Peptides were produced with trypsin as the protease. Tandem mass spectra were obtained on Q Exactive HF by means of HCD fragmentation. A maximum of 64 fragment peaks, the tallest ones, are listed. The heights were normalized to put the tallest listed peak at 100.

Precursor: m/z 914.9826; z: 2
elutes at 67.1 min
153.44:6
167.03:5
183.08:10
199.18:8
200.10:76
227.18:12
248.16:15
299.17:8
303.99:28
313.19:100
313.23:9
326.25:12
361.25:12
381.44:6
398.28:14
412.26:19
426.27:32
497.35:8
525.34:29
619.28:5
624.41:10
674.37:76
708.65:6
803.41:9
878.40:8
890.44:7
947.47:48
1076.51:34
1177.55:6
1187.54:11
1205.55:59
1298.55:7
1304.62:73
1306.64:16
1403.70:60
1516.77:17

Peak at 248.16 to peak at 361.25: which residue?
Gap 113.09: leucine or isoleucine (L/I), residue mass 113.08.

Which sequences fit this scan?
AQLIVVEEGSEPSELTK
Confidence in the match: 99%

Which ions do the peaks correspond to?
b2-NH3	183.08
internal LI-CO	199.18
b2	200.10
internal LI	227.18
y2	248.16
b3	313.19
internal LIV	326.25
y3	361.25
a4	398.28
b4	426.27
a5	497.35
b5	525.34
b6	624.41
y6	674.37
y7	803.41
y8	890.44
y9	947.47
y10	1076.51
y11-H2O	1187.54
y11	1205.55
y12	1304.62
y13	1403.70
y14	1516.77

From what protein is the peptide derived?
Scinderin (SCIN, Q28046), residues 206 to 222.

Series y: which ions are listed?
y2, y3, y6, y7, y8, y9, y10, y11, y12, y13 and y14.

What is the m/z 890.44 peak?
That peak, m/z 890.44, is y8: the last 8 residues (SEPSELTK), charge 1+.